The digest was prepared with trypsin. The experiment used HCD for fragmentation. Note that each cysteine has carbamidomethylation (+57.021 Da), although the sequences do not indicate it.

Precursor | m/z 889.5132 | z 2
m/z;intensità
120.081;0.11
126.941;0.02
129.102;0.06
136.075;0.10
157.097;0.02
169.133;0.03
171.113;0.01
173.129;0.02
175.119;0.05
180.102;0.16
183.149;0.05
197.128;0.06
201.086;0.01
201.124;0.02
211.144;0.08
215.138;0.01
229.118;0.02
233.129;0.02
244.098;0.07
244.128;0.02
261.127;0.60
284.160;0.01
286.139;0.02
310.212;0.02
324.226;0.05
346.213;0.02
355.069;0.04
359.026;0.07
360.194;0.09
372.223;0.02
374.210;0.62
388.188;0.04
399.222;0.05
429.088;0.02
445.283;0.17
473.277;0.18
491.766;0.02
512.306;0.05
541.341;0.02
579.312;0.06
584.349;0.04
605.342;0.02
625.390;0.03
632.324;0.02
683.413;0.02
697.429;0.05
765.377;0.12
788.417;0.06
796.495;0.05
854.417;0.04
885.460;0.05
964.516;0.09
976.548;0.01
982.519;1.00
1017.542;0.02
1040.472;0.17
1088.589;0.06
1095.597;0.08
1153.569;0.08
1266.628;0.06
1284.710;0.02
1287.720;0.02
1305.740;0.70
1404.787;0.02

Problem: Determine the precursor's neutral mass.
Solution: 1777.012 Da, the result of (m/z minus 1.00728) times 2.

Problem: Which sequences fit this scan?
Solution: LM[+15.9949]IVPLIPPGVIDADAK
How sure: firm
Other contenders: -

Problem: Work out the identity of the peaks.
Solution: 129.102 -> y1-H2O, 157.097 -> internal GV, 183.149 -> internal PL-CO, 197.128 -> b2-CH4SO, 201.124 -> y2-NH3, 211.144 -> internal PL, 229.118 -> internal ID, 233.129 -> a2, 261.127 -> b2, 310.212 -> b3-CH4SO, 324.226 -> internal PLI, 346.213 -> a3, 360.194 -> internal M[+15.9949]IV, 374.210 -> b3, 399.222 -> internal VIDA, 445.283 -> a4, 473.277 -> b4, 491.766 -> y10²⁺, 579.312 -> internal PPGVID, 632.324 -> y6, 683.413 -> b6, 788.417 -> y8, 796.495 -> b7, 885.460 -> y9, 964.516 -> y10-H2O, 982.519 -> y10, 1095.597 -> y11, 1287.720 -> y13-H2O, 1305.740 -> y13, 1404.787 -> y14

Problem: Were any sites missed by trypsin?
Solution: The peptide contains none.

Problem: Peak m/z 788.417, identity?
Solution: Assignment for m/z 788.417: y8, i.e. the last 8 residues (GVIDADAK), charge 1+.

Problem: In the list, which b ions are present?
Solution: b2, b3, b4, b6 and b7.